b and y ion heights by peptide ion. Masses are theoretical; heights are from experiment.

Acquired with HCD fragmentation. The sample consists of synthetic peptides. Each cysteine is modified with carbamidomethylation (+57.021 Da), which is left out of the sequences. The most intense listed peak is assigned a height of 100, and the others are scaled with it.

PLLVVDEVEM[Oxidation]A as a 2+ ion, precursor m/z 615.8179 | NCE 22
```
  {211.144, 18} = b2
  {237.090, 100} = y2
  {324.228, 24} = b3
  {366.133, 46} = y3
  {423.297, 44} = b4
  {465.201, 16} = y4
  {522.365, 47} = b5
  {594.244, 16} = y5
  {637.392, 32} = b6
  {709.271, 15} = y6
  {766.435, 48} = b7
  {808.339, 11} = y7
  {865.503, 53} = b8
  {994.546, 73} = b9
  {1141.581, 4} = b10
```

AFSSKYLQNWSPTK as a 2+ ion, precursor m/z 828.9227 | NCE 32
```
  {147.113, 17} = y1
  {219.113, 37} = b2
  {248.160, 15} = y2
  {306.145, 12} = b3
  {345.213, 100} = y3
  {393.177, 3} = b4
  {432.245, 47} = y4
  {520.264, 1} = b9++
  {521.272, 9} = b5
  {613.304, 2} = b10++
  {618.325, 14} = y5
  {632.838, 12} = y10++
  {676.354, 13} = y11++
  {684.335, 23} = b6
  {705.346, 3} = b12++
  {719.870, 24} = y12++
  {732.367, 27} = y6
  {793.404, 9} = y13++
  {797.419, 13} = b7
  {860.426, 28} = y7
  {925.478, 8} = b8
  {973.510, 45} = y8
  {1039.521, 7} = b9
  {1136.573, 71} = y9
  {1225.600, 5} = b10
  {1264.668, 13} = y10
  {1312.632, 8} = b11
  {1351.700, 11} = y11
  {1438.733, 16} = y12
  {1510.733, 1} = b13
```

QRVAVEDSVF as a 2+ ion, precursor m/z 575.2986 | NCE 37
```
  {166.086, 60} = y1
  {265.155, 8} = y2
  {277.674, 3} = b5++
  {285.167, 8} = b2
  {342.195, 4} = b6++
  {384.235, 5} = b3
  {399.709, 4} = b7++
  {443.225, 3} = b8++
  {455.272, 23} = b4
  {554.341, 45} = b5
  {683.383, 32} = b6
  {798.410, 100} = b7
  {885.442, 71} = b8
  {984.511, 10} = b9
```

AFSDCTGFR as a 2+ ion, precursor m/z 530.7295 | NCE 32
```
  {175.119, 4} = y1
  {219.113, 18} = b2
  {306.145, 3} = b3
  {320.647, 3} = y5++
  {322.187, 2} = y2
  {379.209, 8} = y3
  {480.257, 11} = y4
  {640.287, 25} = y5
  {755.314, 22} = y6
  {842.346, 100} = y7
  {989.415, 2} = y8
```

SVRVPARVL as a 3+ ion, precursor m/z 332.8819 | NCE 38
```
  {132.102, 6} = y1
  {172.108, 17} = b3++
  {187.108, 11} = b2
  {221.642, 5} = b4++
  {231.170, 8} = y2
  {278.184, 4} = y5++
  {343.209, 100} = b3
  {383.738, 1} = b7++
  {387.271, 14} = y3
  {405.769, 9} = y7++
  {442.277, 35} = b4
  {455.303, 7} = y8++
  {458.309, 56} = y4
  {539.330, 4} = b5
  {555.361, 67} = y5
  {610.367, 3} = b6
  {654.430, 6} = y6
```

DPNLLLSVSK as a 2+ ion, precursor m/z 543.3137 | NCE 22
```
  {147.113, 5} = y1
  {213.087, 15} = b2
  {234.145, 20} = y2
  {327.130, 30} = b3
  {333.213, 10} = y3
  {420.245, 40} = y4
  {437.274, 10} = y8++
  {440.214, 55} = b4
  {485.800, 45} = y9++
  {533.329, 60} = y5
  {553.298, 30} = b5
  {646.413, 100} = y6
  {666.382, 15} = b6
  {759.497, 20} = y7
  {873.540, 20} = y8
```

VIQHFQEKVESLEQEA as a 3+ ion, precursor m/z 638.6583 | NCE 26
```
  {213.160, 11} = b2
  {219.098, 23} = y2
  {341.218, 5} = b3
  {347.156, 9} = y3
  {441.727, 1} = b7++
  {476.199, 2} = y4
  {478.277, 6} = b4
  {505.775, 3} = b8++
  {555.309, 5} = b9++
  {619.830, 22} = b10++
  {625.346, 8} = b5
  {663.346, 21} = b11++
  {719.888, 61} = b12++
  {753.404, 15} = b6
  {784.409, 100} = b13++
  {848.439, 89} = b14++
  {882.447, 16} = b7
  {912.960, 19} = b15++
  {1010.542, 5} = b8
  {1109.610, 3} = b9
  {1238.653, 4} = b10
```

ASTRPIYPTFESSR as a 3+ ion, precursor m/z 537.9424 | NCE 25
```
  {159.076, 4} = b2
  {313.151, 7} = y5++
  {313.685, 4} = b6++
  {349.183, 14} = y3
  {395.216, 21} = b7++
  {412.201, 85} = y7++
  {416.225, 4} = b4
  {443.743, 14} = b8++
  {478.226, 23} = y4
  {493.733, 6} = y8++
  {494.267, 9} = b9++
  {625.294, 51} = y5
  {626.362, 46} = b6
  {726.342, 31} = y6
  {727.375, 17} = y12++
  {770.891, 5} = y13++
  {789.425, 100} = b7
  {823.394, 51} = y7
  {987.526, 9} = b9
```